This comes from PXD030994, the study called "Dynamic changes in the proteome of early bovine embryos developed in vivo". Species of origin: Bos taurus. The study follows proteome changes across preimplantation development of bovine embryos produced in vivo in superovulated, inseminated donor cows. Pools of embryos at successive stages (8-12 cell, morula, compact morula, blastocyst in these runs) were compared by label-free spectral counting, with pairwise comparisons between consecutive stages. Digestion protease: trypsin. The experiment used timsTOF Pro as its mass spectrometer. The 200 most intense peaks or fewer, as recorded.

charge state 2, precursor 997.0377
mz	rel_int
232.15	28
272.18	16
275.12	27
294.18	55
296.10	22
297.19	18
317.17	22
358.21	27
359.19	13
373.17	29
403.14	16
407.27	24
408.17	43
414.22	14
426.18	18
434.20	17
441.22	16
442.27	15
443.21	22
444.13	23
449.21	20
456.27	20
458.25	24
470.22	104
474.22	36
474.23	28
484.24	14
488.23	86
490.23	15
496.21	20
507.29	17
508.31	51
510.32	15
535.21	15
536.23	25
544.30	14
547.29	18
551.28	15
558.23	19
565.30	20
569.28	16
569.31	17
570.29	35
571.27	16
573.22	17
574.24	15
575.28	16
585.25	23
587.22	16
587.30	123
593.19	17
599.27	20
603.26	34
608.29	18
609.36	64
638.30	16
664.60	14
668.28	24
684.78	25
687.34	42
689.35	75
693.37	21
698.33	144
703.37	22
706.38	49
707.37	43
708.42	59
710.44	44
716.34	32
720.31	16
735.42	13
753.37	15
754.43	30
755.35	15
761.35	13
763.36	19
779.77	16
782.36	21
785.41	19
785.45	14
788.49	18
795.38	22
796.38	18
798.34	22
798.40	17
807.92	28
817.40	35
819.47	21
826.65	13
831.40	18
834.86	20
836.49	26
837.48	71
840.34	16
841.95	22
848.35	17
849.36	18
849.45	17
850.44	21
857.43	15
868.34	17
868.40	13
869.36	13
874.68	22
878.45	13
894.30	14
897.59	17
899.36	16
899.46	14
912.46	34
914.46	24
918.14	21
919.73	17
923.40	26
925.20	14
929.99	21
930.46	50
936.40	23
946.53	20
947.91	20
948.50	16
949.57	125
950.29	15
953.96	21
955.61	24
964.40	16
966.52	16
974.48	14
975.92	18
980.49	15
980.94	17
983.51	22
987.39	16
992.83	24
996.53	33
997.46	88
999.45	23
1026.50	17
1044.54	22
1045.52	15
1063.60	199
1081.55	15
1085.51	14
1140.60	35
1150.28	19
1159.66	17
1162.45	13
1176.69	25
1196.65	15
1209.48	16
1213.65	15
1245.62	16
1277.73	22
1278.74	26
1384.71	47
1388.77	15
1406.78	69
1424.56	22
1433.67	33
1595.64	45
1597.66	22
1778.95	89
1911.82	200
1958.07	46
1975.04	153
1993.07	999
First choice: TIGSEVETLNLQVTTLFK
Probability correct: 99%
Mods: none; Elemental formula: C89H149N21O30; Precursor error: -8.6 ppm; Cleavages seen: 15 of 17; From protein: Optineurin (OPTN, Q3ZC32); Observed mass: 1992.061 Da
Fragment assignments:
294.18	y2
407.27	y3
508.31	y4
609.36	y5
708.42	y6
836.49	y7
949.57	y8
1063.60	y9
1176.69	y10
1277.73	y11
1406.78	y12
1778.95	y16
946.53	y17++
359.19	b4
488.23	b5
587.30	b6
716.34	b7
817.40	b8
930.46	b9
1384.71	b13
819.47	y7-NH3
1159.66	y10-NH3
1388.77	y12-H2O
470.22	b5-H2O
569.28	b6-H2O
698.33	b7-H2O
912.46	b9-H2O
1026.50	b10-H2O
1140.60	b11-NH3
1993.07	p
373.17	internal GSEV
442.27	internal TLNL
1278.74	y11 isotope